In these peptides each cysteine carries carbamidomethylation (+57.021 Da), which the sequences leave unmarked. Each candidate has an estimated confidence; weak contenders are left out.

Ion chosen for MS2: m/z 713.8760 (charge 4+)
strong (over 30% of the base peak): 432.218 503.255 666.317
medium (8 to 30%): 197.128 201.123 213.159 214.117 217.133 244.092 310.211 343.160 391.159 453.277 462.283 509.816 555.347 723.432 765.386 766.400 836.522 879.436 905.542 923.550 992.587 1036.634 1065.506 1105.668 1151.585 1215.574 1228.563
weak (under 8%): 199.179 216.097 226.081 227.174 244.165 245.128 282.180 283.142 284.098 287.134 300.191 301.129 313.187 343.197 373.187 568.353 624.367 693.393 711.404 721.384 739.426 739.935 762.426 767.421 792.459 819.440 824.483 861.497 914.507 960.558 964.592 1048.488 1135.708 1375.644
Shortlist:
- LVVKDPALSLVVNEFYWNVYAGAER | confident, 99%
Molecular formula: C134H202N32O37
Share of listed intensity explained: 71%
From protein: Uncharacterized protein (NITMOv2_4591, A0A0K2GJ39)
Location: 344-368
Organism: Nitrospira moscoviensis
Neutral mass: 2851.475 Da
Stretches of unproven order: L1-V2, V3-D5, P6-A7, V12-E14, G22-R25
Fragment assignments: 201.123: LS internal | 213.159: b2 | 214.117: VN internal | 216.097: NE-28 internal | 226.081: NE-18 internal | 244.092: NE internal | 282.180: PAL internal | 287.134: y2-17 | 300.191: SLV internal | 301.129: WN internal | 313.187: VVN internal | 343.160: VNE internal | 343.197: VKD internal | 391.159: NEF internal | 432.218: y4 | 453.277: b9-18^2 | 462.283: b9^2 | 503.255: y5 | 509.816: b10-18^2 | 555.347: b5 | 568.353: b11^2 | 666.317: y6 | 723.432: b7 | 739.426: b14^2 | 765.386: y7 | 836.522: b8 | 879.436: y8 | 905.542: b9-18 | 923.550: b9 | 1036.634: b10 | 1048.488: y9-17 | 1065.506: y9 | 1135.708: b11 | 1228.563: y10 | 1375.644: y11

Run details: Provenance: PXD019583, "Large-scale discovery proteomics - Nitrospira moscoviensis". Organism(s): Nitrospira moscoviensis. The sample: run type: fraction series; strain: M-1; genome: NZ_CP011801.1; material: cells; medium: NOB mineral salts medium with nitrite; setting: membrane bioreactor, steady state; extract: soluble protein fraction, high pH reversed-phase fractionated; fraction: high pH fraction 8. The proteins were cleaved with trypsin. MS/MS acquired on Q Exactive.